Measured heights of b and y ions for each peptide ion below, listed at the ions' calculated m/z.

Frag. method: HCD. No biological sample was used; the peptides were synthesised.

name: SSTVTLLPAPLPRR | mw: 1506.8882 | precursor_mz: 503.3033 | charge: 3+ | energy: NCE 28
|ProductMz|RA|assignment|
|:-:|:-:|:-:|
|175.071|4|b2|
|175.119|2|y1|
|276.119|4|b3|
|319.708|3|y5++|
|375.187|1|b4|
|403.753|31|y7++|
|428.273|1|y3|
|460.295|22|y8++|
|516.837|22|y9++|
|567.361|100|y10++|
|616.896|30|y11++|
|638.410|2|y5|
|667.419|22|y12++|
|710.935|1|y13++|
|806.500|5|y7|
END

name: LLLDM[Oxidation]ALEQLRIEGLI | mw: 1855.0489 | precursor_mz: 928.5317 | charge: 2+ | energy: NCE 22
|ProductMz|RA|assignment|
|:-:|:-:|:-:|
|227.175|29|b2|
|700.435|29|y6|
|777.932|29|b13++|
|806.442|57|b14++|
|862.984|100|b15++|
|871.990|14|y15++|
|941.578|14|y8|
|1070.620|29|y9|
|1183.704|14|y10|
END

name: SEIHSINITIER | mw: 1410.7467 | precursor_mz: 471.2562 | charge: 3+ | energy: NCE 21
|ProductMz|RA|assignment|
|:-:|:-:|:-:|
|175.119|4|y1|
|209.126|5|y3++|
|217.082|10|b2|
|259.650|17|y4++|
|304.162|15|y2|
|316.192|7|y5++|
|334.174|2|b6++|
|373.214|2|y6++|
|391.196|18|b7++|
|417.246|61|y3|
|447.738|13|b8++|
|467.225|3|b4|
|498.261|13|b9++|
|518.293|100|y4|
|541.801|3|y9++|
|554.257|4|b5|
|598.343|20|y10++|
|631.377|17|y5|
|662.865|2|y11++|
|667.341|5|b6|
|745.420|8|y6|
|781.384|54|b7|
|894.468|15|b8|
|945.536|2|y8|
|995.516|1|b9|
END

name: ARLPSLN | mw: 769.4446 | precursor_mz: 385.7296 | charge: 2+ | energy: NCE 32
|ProductMz|RA|assignment|
|:-:|:-:|:-:|
|133.061|100|y1|
|228.146|17|b2|
|246.145|5|y2|
|263.161|3|b5++|
|341.230|19|b3|
|525.314|79|b5|
|638.398|27|b6|
END

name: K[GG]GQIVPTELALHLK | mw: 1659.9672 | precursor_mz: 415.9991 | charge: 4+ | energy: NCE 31
|ProductMz|RA|assignment|
|:-:|:-:|:-:|
|147.113|12|y1|
|260.197|9|y2|
|300.167|16|b2|
|341.206|10|y9+++|
|397.256|18|y3|
|428.225|53|b3|
|462.779|6|y8++|
|510.340|11|y4|
|511.306|67|y9++|
|541.309|100|b4|
|560.840|3|y10++|
|581.377|21|y5|
|640.378|6|b5|
|694.461|19|y6|
|823.504|31|y7|
|924.551|39|y8|
|1021.604|3|y9|
END

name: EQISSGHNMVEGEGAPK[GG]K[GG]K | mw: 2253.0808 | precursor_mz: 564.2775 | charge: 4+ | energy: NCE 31
|ProductMz|RA|assignment|
|:-:|:-:|:-:|
|147.113|6|y1|
|258.108|21|b2|
|364.724|100|y4++|
|371.193|2|b3|
|389.251|10|y2|
|400.243|14|y5++|
|424.230|1|y10+++|
|428.754|17|y6++|
|493.275|4|y7++|
|521.786|13|y8++|
|551.611|5|y13+++|
|570.618|9|y14+++|
|586.307|11|y9++|
|599.628|19|y15+++|
|628.639|74|y16+++|
|631.389|6|y3|
|635.280|4|b12++|
|635.841|6|y10++|
|666.334|26|y17+++|
|701.361|3|y11++|
|703.332|4|b18+++|
|728.441|99|y4|
|758.383|5|y12++|
|799.478|8|y5|
|826.912|2|y13++|
|855.423|2|y14++|
|856.500|22|y6|
|898.939|4|y15++|
|942.455|5|y16++|
|985.543|2|y7|
|1042.564|8|y8|
|1083.489|2|b10|
|1171.607|4|y9|
|1269.553|4|b12|
END

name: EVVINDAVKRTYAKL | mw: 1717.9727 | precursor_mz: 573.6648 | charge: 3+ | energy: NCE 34
|ProductMz|RA|assignment|
|:-:|:-:|:-:|
|132.102|9|y1|
|229.118|37|b2|
|260.197|21|y2|
|328.187|7|b3|
|331.234|6|y3|
|440.274|1|y7++|
|489.808|3|y8++|
|494.297|2|y4|
|525.327|17|y9++|
|582.840|21|y10++|
|595.345|3|y5|
|639.862|100|y11++|
|696.404|76|y12++|
|730.399|1|b13++|
|745.938|58|y13++|
|751.446|8|y6|
|794.446|3|b14++|
|795.472|3|y14++|
|879.541|14|y7|
|978.609|9|y8|
|1049.647|9|y9|
|1164.674|7|y10|
|1278.716|8|y11|
END

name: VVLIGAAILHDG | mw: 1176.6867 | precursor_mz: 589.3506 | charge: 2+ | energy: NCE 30
|ProductMz|RA|assignment|
|:-:|:-:|:-:|
|199.144|100|b2|
|312.228|73|b3|
|328.125|49|y3|
|425.312|4|b4|
|433.740|3|y9++|
|441.209|27|y4|
|490.282|2|y10++|
|554.293|12|y5|
|625.330|13|y6|
|696.367|11|y7|
|753.389|96|y8|
|866.473|43|y9|
|979.557|39|y10|
|1078.625|2|y11|
END

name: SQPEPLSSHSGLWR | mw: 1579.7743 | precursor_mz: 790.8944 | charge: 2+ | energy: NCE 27
|ProductMz|RA|assignment|
|:-:|:-:|:-:|
|175.119|3|y1|
|216.098|40|b2|
|313.151|3|b3|
|361.198|2|y2|
|442.193|5|b4|
|465.233|2|y8++|
|531.304|3|y4|
|570.301|63|y10++|
|618.336|6|y5|
|634.823|4|y11++|
|683.349|100|y12++|
|739.362|2|b7|
|755.395|5|y6|
|842.427|8|y7|
|929.459|13|y8|
|1042.543|4|y9|
|1139.596|52|y10|
|1268.638|5|y11|
|1365.691|37|y12|
END